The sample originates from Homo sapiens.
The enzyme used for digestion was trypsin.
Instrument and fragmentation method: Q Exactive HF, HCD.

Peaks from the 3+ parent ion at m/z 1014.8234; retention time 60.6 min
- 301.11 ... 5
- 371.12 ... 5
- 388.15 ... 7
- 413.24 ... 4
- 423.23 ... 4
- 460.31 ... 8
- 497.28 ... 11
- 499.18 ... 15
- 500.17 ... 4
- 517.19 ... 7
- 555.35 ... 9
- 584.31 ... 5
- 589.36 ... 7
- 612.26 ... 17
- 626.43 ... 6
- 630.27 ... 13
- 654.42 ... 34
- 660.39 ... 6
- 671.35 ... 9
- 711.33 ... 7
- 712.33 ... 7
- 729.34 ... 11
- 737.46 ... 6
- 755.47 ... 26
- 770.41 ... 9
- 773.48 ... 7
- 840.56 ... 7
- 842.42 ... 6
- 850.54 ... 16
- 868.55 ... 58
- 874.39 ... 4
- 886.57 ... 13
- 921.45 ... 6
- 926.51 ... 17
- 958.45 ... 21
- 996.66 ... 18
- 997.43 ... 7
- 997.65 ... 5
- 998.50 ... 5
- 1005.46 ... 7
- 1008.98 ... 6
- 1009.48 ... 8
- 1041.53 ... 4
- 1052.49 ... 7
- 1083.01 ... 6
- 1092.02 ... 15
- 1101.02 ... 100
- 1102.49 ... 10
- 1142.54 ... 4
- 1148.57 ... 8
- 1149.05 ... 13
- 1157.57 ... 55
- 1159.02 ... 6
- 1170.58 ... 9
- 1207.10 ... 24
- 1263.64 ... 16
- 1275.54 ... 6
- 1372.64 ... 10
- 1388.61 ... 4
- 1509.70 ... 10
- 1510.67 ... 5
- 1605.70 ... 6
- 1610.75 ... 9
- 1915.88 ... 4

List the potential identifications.
ESDGQLVLPSTPAHTHSDEDGVVSSPPQR
Probability: 99%

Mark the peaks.
301.11 int. DGQ, 371.12 b4-H2O, 388.15 int. SDGQ, 497.28 y4, 499.18 b5-H2O, 517.19 b5, 584.31 y5, 612.26 b6-H2O, 630.27 b6, 671.35 y6, 711.33 b7-H2O, 712.33 b7-NH3, 729.34 b7, 770.41 y7, 842.42 b8, 874.39 y16 2+, 926.51 y9, 958.45 y18 2+, 1008.98 y19 2+, 1009.48 b10-NH3, 1041.53 y10, 1052.49 y20 2+, 1092.02 y21-H2O 2+, 1101.02 y21 2+, 1148.57 y22-H2O 2+, 1149.05 y22-NH3 2+, 1157.57 y22 2+, 1170.58 y11, 1207.10 y23 2+, 1263.64 y24 2+, 1372.64 y13, 1509.70 y14, 1610.75 y15, 1915.88 y18

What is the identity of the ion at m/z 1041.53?
The peak at m/z 1041.53 is assigned to y10, which represents the last 10 residues (DGVVSSPPQR), charge 1+.

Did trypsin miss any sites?
None were missed.

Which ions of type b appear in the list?
b5, b6, b7 and b8.

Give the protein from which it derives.
Guanine nucleotide exchange protein SMCR8 (SMCR8, Q8TEV9), residues 590 to 618.